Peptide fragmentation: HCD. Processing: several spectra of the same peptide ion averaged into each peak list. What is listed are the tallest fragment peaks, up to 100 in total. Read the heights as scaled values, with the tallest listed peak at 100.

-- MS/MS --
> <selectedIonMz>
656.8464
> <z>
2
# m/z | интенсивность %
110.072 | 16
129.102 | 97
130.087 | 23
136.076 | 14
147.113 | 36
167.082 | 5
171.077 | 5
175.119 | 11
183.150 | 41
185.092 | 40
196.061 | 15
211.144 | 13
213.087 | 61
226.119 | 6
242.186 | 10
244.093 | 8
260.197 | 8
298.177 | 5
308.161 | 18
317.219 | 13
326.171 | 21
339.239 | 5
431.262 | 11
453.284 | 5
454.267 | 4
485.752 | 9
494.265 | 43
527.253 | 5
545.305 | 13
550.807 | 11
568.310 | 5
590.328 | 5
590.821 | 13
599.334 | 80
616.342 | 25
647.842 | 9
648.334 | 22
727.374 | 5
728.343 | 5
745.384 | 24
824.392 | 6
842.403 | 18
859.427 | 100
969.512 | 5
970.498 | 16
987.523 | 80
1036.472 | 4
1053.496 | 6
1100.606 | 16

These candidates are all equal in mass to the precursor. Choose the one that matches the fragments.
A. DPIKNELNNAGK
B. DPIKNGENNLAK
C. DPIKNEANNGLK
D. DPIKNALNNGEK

Choose C, DPIKNEANNGLK.

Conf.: 99%
Peak identities: 129.10 is y1-H2O | 130.09 is y1-NH3 | 147.11 is y1 | 183.15 is internal-PI-CO | 185.09 is a2 | 211.14 is internal-PI | 213.09 is b2 | 242.19 is y2-H2O | 244.09 is internal-NE | 260.20 is y2 | 298.18 is a3 | 308.16 is b3-H2O | 317.22 is y3 | 326.17 is b3 | 339.24 is internal-PIK | 431.26 is y4 | 453.28 is internal-PIKN | 454.27 is b4 | 485.75 is y9-NH3 2+ | 494.27 is y9 2+ | 527.25 is b10 2+ | 545.31 is y5 | 550.81 is y10 2+ | 568.31 is b5 | 590.33 is y11-H2O 2+ | 590.82 is y11-NH3 2+ | 599.33 is y11 2+ | 616.34 is y6 | 647.84 is prec-H2O 2+ | 648.33 is prec-NH3 2+ | 727.37 is y7-H2O | 745.38 is y7 | 842.40 is y8-NH3 | 859.43 is y8 | 969.51 is y9-H2O | 970.50 is y9-NH3 | 987.52 is y9 | 1036.47 is b10-NH3 | 1053.50 is b10 | 1100.61 is y10